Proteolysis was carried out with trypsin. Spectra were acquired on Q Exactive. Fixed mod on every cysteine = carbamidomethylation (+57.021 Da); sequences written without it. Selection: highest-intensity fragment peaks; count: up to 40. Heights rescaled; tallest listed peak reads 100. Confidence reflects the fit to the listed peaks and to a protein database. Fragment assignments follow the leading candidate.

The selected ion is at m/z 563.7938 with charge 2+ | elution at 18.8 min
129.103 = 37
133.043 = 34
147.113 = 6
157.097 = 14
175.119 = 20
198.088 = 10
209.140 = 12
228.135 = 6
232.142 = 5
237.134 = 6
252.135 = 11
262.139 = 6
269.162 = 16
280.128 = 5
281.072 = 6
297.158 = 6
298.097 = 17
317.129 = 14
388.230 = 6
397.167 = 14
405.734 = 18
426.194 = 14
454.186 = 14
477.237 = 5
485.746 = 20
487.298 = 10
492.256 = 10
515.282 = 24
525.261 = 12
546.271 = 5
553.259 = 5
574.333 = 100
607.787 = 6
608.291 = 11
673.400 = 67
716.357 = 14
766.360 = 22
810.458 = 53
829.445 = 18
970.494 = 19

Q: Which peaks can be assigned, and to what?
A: y1 +R 175.119 | y3 +VN 388.230 | y4 +V 487.298 | y5 +S 574.333 | y6 +V 673.400 | y7 +H 810.458 | y7²⁺ 405.734 | y8 +C 970.494 | y8²⁺ 485.746 | b2 +GV 157.097 | b3 +C 317.129 | b4 +H 454.186 | b5 +V 553.259 | y8-NH3²⁺ 477.237 | a2 129.103 | a4 426.194 | a5 525.261 | internal-HV-CO 209.140 | internal-HV 237.134 | internal-CH 298.097 | internal-VCH 397.167 | immonium C(cam) 133.043

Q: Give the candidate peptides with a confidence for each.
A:
#1 GVCHVSVVNR (99%)

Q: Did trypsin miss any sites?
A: It has none.

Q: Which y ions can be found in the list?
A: y1, y3, y4, y5, y6, y7 and y8.